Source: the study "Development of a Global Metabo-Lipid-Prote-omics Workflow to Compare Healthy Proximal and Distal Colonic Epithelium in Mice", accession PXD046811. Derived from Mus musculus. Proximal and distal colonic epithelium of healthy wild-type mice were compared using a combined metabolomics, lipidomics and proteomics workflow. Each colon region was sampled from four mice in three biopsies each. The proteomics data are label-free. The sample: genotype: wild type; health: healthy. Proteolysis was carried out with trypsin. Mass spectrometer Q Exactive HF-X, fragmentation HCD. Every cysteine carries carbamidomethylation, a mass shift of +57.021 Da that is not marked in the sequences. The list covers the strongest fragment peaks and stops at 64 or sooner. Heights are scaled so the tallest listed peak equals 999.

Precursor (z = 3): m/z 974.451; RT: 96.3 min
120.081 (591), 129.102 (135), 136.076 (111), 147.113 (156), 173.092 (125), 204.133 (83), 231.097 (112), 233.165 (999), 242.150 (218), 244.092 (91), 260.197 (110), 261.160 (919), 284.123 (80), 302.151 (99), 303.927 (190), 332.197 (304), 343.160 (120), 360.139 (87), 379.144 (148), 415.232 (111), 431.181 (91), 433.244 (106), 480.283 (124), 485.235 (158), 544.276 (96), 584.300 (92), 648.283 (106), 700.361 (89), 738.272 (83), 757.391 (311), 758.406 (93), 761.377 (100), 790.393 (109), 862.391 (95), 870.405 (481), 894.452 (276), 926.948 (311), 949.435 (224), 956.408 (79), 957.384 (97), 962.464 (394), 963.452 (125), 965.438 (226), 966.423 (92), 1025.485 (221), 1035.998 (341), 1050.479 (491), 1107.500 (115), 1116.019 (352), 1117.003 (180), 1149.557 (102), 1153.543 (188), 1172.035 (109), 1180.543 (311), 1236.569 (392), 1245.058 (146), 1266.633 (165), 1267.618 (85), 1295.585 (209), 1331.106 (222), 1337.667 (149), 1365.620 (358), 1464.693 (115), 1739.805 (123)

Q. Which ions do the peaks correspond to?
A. 120.081 immonium F, 129.102 y1-H2O+, 136.076 immonium Y, 147.113 y1+, 173.092 internal AT, 231.097 internal TE, 233.165 a2+, 242.150 internal LQ, 260.197 y2+, 261.160 b2+, 332.197 b3+, 360.139 internal TEE, 379.144 internal CFA, 415.232 b4-H2O+, 431.181 internal ATEE, 433.244 b4+, 480.283 y4+, 544.276 b5-H2O+, 700.361 y6+, 757.391 y7+, 790.393 y14++, 870.405 y15++, 894.452 y8+, 926.948 y16++, 962.464 y17++, 1025.485 y9+, 1035.998 y18++, 1107.500 y19-NH3++, 1116.019 y19++, 1153.543 y10+, 1172.035 y20-NH3++, 1180.543 y20++, 1245.058 y21++, 1266.633 y11+, 1295.585 y22++, 1331.106 y23++, 1337.667 y12+, 1739.805 y15+

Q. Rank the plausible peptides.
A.
- LFATEECFAICNQALQMHGGYGYLK (prob. 0.99)

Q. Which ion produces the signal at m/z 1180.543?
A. You are looking at y20++ at m/z 1180.543, which corresponds to the last 20 residues (ECFAICNQALQMHGGYGYLK), charge 2+.